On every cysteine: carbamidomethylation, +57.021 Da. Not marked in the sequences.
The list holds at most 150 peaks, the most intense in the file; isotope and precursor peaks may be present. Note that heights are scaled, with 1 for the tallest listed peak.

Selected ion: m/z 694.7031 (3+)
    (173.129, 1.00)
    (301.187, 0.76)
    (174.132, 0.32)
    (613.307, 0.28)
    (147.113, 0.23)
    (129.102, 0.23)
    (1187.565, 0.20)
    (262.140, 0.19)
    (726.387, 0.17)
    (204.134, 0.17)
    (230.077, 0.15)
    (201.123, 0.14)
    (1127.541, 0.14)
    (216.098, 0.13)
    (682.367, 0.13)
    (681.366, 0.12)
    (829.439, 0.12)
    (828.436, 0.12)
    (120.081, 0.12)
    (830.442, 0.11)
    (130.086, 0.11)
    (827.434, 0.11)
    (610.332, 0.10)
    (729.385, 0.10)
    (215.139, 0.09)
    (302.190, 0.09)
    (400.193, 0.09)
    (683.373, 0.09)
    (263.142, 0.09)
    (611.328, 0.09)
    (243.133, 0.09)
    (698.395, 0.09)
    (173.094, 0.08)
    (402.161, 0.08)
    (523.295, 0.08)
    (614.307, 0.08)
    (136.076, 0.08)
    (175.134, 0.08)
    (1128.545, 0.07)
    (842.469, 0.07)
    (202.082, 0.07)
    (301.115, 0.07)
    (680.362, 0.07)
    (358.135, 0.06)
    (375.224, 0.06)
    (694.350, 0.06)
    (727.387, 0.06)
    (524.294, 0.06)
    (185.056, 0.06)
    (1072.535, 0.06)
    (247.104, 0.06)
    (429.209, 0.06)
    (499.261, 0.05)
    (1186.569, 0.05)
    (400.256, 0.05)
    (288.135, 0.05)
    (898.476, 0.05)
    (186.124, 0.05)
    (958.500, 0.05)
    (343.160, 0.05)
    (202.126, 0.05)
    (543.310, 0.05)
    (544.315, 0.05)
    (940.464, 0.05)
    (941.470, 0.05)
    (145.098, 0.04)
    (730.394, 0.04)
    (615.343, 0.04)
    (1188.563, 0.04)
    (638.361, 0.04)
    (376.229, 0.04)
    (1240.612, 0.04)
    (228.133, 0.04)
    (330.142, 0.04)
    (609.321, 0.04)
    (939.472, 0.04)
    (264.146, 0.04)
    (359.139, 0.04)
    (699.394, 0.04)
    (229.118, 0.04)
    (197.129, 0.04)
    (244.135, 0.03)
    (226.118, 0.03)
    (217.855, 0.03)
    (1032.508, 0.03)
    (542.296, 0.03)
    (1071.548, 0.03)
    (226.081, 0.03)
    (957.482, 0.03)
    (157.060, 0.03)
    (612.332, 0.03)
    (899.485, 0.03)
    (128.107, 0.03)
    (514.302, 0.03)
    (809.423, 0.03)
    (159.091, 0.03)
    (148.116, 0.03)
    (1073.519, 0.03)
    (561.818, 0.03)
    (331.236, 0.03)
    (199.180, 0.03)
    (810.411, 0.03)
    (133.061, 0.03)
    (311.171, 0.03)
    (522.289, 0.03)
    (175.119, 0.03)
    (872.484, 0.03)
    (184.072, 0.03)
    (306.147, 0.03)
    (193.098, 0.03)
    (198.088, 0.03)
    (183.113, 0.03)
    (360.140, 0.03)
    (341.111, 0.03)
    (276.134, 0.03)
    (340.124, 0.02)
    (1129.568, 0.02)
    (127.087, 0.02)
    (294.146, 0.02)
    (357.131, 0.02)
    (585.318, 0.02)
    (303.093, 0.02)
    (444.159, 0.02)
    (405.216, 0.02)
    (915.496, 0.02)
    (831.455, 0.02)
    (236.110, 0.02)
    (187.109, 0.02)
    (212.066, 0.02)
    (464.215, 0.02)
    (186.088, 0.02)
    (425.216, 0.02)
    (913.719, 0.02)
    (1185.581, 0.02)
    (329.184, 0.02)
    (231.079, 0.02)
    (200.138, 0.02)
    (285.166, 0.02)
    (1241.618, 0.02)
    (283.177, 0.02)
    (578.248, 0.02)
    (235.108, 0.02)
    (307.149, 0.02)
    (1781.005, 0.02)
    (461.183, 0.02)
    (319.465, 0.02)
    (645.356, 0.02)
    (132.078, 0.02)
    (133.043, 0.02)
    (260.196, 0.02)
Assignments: 147.113 is y1 +K, 204.134 is y2 +G, 301.187 is y3 +P, 400.256 is y4 +V, 514.302 is y5 +N, 615.343 is y6 +T, 729.385 is y7 +N, 842.469 is y8 +L, 285.166 is b2 +RQ, 400.193 is b3 +D, 499.261 is b4 +V, 613.307 is b5 +N, 726.387 is b6 +I, 827.434 is b7 +T, 898.476 is b8 +A, 1127.541 is b10 +ND, 1240.612 is b11 +L, 129.102 is y1-H2O, 130.086 is y1-NH3, 186.124 is y2-H2O, 187.109 is y2-NH3, 283.177 is y3-H2O, 809.423 is b7-H2O, 810.411 is b7-NH3, 405.216 is b7-H2O(2+), 698.395 is a6, 301.115 is internal AND, 311.171 is internal NVP, 330.142 is internal NTN, 343.160 is internal QDV, 402.161 is internal TAND, 429.209 is internal NTNV, 148.116 is y1+i, 302.190 is y3+i, 614.307 is b5+i, 699.394 is a6+i, 727.387 is b6+i, 730.394 is y7+i, 899.485 is b8+i, 1128.545 is b10+i, 1241.618 is b11+i
Possible identities:
1. RQDVNITANDLLNTNVPGK: very strong
Precursor mass error: +0.5 ppm | Backbone bonds with an ion: 16 of 18 | Measured neutral mass: 2081.087 Da | Order not shown by the fragments: R1-Q2, N9-D10

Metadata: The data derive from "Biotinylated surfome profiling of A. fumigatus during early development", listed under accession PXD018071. Species of origin: Aspergillus fumigatus CEA10. The sample: strain: CEA10; extract: SDS buffer extract. Enzyme used for proteolysis: trypsin. MS instrument: Q Exactive HF.